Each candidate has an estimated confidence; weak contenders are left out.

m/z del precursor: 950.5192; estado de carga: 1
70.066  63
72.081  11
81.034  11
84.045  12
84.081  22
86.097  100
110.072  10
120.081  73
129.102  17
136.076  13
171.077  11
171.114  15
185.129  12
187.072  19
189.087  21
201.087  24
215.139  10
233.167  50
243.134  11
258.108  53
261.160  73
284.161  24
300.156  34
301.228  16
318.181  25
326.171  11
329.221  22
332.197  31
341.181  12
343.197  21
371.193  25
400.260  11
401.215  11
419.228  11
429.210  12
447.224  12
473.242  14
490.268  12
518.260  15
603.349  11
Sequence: FLAEGLSTL
How sure: 90%
Molecular formula: C44H71N9O14; Cleavages seen: 3 of 8; Species: Homo sapiens
Peak assignments: b2 261.160, b3 332.197, b5 518.260, y2-H2O 215.139, a2 233.167, a5 490.268, AEG internal 258.108, EGL internal 300.156, LAEG internal 371.193, imm(E-H2O) 84.045, imm(L/I) 86.097, imm(F) 120.081

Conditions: The analysed material came from Homo sapiens. The sample: material: kidney tumour tissue; clinical group: renal cell carcinoma; extract: HLA class I immunopeptides (W6/32 immunoprecipitation); fraction: 6. The analysis was done without digesting the sample with a protease. Measurements were performed with Q Exactive HF as the instrument.